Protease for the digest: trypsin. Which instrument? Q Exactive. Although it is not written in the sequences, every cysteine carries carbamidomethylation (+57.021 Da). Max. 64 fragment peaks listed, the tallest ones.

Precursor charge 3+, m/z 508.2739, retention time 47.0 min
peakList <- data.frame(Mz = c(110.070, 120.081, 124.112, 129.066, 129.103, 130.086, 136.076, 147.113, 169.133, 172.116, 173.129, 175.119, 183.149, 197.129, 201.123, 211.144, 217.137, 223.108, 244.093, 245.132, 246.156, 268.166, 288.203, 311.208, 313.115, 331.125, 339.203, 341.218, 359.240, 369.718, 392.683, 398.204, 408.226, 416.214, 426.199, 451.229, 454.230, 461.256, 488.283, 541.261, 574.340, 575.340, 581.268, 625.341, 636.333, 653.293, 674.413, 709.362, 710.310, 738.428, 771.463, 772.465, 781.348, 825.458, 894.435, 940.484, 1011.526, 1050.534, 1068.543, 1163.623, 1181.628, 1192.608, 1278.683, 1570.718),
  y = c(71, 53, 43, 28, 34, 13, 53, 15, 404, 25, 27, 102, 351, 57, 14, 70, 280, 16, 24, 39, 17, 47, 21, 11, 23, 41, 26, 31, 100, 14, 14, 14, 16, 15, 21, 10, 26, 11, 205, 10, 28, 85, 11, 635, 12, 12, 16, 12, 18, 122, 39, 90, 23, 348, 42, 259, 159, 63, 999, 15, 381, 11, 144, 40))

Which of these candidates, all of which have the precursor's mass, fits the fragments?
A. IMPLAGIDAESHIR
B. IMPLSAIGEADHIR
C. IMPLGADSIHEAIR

C, which is IMPLGADSIHEAIR.

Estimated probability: 0.99
Peak labels: 175.119 -> y1, 288.203 -> y2, 359.240 -> y3, 488.283 -> y4, 625.341 -> y5, 738.428 -> y6, 369.718 -> y6(2+), 825.458 -> y7, 940.484 -> y8, 1011.526 -> y9, 1068.543 -> y10, 1181.628 -> y11, 1278.683 -> y12, 245.132 -> b2, 1050.534 -> y10-18, 1163.623 -> y11-18, 217.137 -> a2, 129.066 -> int GA, 173.129 -> int SI-28, 183.149 -> int PL-28, 201.123 -> int SI, 211.144 -> int PL, 244.093 -> int GAD, 268.166 -> int PLG, 331.125 -> int GADS, 339.203 -> int PLGA, 451.229 -> int IHEA, 454.230 -> int PLGAD, 541.261 -> int PLGADS, 110.070 -> imm(H)